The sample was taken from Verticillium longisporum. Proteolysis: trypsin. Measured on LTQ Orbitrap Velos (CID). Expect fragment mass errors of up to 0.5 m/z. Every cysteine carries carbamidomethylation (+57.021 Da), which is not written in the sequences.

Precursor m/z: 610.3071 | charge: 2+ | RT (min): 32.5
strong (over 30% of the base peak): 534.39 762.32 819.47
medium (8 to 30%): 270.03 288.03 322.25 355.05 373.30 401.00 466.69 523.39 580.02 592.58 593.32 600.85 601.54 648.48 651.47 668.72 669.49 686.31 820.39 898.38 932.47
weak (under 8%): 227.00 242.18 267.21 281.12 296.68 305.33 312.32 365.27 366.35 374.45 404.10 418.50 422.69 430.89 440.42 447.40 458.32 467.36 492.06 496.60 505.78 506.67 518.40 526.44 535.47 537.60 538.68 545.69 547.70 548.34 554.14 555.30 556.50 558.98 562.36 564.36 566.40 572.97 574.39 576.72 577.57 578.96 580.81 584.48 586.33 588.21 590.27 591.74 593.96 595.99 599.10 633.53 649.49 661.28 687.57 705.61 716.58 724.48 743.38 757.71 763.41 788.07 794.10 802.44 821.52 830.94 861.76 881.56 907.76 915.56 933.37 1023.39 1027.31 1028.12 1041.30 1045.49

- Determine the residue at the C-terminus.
  It is arginine (R).

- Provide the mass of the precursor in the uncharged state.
  A neutral mass of 1218.600 Da follows from (m/z − 1.00728) × 2.

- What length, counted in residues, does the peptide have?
  Residues: 11.

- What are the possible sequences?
  SSLIGNNPDFR (secure)

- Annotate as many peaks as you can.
    270.03 b(3)-H2O
  288.03 b(3)
  322.25 y(2)
  373.30 a(4)
  458.32 b(5)
  466.69 y(8) 2+
  523.39 y(9) 2+
  534.39 y(4)
  535.47 y(4) isotope
  555.30 b(6)-NH3
  601.54 parent-H2O 2+
  648.48 y(5)
  649.49 y(5) isotope
  686.31 b(7)
  762.32 y(6)
  763.41 y(6) isotope
  819.47 y(7)
  820.39 y(7) isotope
  898.38 b(9)
  932.47 y(8)
  933.37 y(8) isotope

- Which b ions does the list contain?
  b3, b5, b7 and b9.

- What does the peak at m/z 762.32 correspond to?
  m/z 762.32 = y(6); the last 6 residues (NNPDFR), charge 1+.

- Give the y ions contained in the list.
  y2, y4, y5, y6, y7, y8 and y9.

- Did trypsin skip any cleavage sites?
  Count: 0.